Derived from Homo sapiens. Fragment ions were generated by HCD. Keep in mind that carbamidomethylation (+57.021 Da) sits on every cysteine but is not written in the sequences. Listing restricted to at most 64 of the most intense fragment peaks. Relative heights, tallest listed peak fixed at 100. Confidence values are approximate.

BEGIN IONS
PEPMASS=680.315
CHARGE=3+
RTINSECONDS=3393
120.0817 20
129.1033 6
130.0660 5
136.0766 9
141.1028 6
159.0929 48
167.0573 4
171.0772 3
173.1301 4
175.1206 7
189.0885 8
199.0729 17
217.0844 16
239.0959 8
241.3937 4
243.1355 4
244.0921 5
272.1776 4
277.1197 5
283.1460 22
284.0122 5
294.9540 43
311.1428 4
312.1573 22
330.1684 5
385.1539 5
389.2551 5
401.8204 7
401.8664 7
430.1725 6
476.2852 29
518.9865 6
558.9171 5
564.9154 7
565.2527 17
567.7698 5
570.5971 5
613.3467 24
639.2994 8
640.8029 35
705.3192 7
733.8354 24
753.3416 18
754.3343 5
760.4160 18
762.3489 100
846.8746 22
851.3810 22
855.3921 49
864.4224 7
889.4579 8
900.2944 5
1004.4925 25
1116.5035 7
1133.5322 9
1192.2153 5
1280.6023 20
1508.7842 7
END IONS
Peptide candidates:
1. ESIWGGEFEDEFHSTLR [99%]
Theoretical neutral mass: 2037.9068 Da
Cleavages seen: 14 of 16
Species: Homo sapiens
Precursor neutral mass: 2037.923 Da
Ion assignments:
120.0817  immonium F
159.0929  immonium W
175.1206  y1
189.0885  a2
199.0729  b2-H2O
217.0844  b2
277.1197  internal EF
312.1573  b3-H2O
330.1684  b3
389.2551  y3
430.1725  internal WGGE
476.2852  y4
570.5971  y14^3+
613.3467  y5
640.8029  y10^2+
705.3192  y11^2+
733.8354  y12^2+
753.3416  y13-H2O^2+
760.4160  y6
762.3489  y13^2+
846.8746  y14-NH3^2+
855.3921  y14^2+
889.4579  y7
1004.4925  y8
1116.5035  y9-NH3
1133.5322  y9
1280.6023  y10